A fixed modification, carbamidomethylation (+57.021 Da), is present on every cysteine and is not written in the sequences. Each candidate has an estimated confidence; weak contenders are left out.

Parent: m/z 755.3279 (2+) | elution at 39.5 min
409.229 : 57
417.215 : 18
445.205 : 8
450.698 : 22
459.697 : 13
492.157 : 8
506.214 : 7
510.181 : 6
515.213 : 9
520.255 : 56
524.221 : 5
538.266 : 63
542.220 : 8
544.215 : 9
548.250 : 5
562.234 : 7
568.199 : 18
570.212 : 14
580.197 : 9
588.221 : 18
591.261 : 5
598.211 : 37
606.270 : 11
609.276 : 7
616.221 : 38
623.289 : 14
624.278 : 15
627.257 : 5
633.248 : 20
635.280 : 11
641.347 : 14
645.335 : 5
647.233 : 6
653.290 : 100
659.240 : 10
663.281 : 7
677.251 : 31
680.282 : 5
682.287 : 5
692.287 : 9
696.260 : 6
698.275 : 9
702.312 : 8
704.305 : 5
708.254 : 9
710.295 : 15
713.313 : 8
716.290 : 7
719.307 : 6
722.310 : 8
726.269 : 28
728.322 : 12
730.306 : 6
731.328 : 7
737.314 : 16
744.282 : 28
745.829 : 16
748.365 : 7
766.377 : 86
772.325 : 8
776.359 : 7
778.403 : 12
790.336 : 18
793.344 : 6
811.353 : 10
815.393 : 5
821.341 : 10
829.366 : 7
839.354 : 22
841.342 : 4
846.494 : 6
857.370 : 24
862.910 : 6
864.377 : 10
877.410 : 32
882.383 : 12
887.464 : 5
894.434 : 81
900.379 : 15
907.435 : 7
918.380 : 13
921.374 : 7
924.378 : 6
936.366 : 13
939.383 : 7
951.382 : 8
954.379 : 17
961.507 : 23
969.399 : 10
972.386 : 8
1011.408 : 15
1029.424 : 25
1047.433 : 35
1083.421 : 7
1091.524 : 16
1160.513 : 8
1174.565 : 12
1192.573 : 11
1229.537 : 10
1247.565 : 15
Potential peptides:
- FDSLEQLDEFSR with an aluminium ion in place of three protons (+23.958 Da); the site is not settled: 0.90
Protein: Cytochrome b559 subunit alpha (psbE, P56779); Neutral mass: 1508.641 Da
Peaks accounted for: 653.29 y5+, 766.38 y6+, 894.43 y7+, 538.27 y4+, 520.26 y4-H2O+, 616.22 b5+, 598.21 b5-H2O+, 1047.43 y8+, 877.41 y7-NH3+, 744.28 b6+, 726.27 b6-H2O+, 1029.42 y8-H2O+, 857.37 b7+, 839.35 b7-H2O+, 954.38 b8-H2O+, 624.28 y10++, 1247.57 y10+, 635.28 y5-H2O+, 1229.54 y10-H2O+, 515.21 y8-H2O++, 1160.51 y9+, 972.39 b8+, 445.21 b4-H2O+, 748.37 y6-H2O+, 829.37 a7+, 1083.42 b9-H2O+, 510.18 internal E[Cation:Al]QLD, 524.22 y8++

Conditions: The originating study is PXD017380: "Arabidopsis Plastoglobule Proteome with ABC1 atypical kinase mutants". Organism: Arabidopsis thaliana. Sample conditions: strain: Col-0; time: 2.5 weeks growth; medium: soil, 16 hour photoperiod. The proteins were cleaved with trypsin. The mass spectrometer was Q Exactive.